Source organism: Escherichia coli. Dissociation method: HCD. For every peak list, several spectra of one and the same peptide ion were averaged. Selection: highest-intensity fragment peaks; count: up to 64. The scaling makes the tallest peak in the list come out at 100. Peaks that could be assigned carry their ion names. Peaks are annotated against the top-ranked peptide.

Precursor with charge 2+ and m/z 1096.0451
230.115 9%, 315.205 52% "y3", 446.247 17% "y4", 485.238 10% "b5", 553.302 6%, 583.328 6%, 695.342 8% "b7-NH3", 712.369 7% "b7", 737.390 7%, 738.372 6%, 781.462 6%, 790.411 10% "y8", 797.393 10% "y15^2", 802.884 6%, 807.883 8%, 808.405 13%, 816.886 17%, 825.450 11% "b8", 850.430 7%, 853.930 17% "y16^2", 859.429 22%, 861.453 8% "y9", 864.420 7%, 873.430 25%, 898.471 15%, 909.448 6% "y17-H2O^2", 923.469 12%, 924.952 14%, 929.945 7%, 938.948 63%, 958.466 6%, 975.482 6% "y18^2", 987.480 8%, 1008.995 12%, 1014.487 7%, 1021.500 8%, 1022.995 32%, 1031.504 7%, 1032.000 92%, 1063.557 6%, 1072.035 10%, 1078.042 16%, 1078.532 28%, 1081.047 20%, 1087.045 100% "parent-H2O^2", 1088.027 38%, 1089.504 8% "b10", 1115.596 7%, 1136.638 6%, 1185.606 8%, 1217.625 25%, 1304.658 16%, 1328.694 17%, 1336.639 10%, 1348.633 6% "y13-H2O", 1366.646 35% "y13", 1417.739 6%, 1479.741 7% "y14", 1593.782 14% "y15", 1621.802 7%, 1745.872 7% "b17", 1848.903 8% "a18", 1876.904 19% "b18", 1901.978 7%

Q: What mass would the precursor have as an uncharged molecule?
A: Mass (neutral) 2190.076 Da, computed as (m/z − 1.00728) × 2.

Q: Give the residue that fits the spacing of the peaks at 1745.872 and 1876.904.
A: Here the gap is 131.032, a match for methionine (M) with its residue mass of 131.040.

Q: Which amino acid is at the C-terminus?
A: Lysine [K].

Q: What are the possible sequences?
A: AGLNEINLPELQAGSSIMPAK and a potassium ion in place of a proton (+37.956 Da), position not fixed by the fragments
ID confidence: secure, 99%

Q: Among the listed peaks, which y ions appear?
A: y3, y4, y8, y9, y13, y14, y15, y16 and y18.

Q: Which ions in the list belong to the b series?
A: b5, b7, b8, b10, b17 and b18.

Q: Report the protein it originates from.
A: Aspartate ammonia-lyase (aspA, P0AC38), residues 307 to 327.